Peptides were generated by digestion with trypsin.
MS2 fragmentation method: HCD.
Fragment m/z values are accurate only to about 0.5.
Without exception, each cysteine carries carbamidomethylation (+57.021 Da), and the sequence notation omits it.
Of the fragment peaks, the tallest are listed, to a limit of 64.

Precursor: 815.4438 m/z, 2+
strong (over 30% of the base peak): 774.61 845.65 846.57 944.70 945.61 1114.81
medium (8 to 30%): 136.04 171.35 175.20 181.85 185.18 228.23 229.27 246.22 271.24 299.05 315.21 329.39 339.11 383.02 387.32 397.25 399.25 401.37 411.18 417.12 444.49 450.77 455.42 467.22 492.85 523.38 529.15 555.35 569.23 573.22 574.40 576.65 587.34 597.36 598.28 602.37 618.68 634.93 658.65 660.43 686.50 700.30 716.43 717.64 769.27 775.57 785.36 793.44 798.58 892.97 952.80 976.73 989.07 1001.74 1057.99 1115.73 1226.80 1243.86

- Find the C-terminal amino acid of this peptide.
  The residue is arginine (R).

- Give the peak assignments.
  y1	175.20
y3	401.37
y6	660.43
y7	717.64
y8	774.61
y9	845.65
y10	944.70
y12	1114.81
y13	1243.86
b4	387.32
b7	686.50
y13-NH3	1226.80
b6-H2O	555.35
y8 13C	775.57
y9 13C	846.57
y10 13C	945.61
y12 13C	1115.73

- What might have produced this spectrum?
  {"SAVEEGIVAGGGTTLLR": "99%"}

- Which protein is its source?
  Chaperonin GroEL (groEL, Q9RWQ9), residues 403 to 419.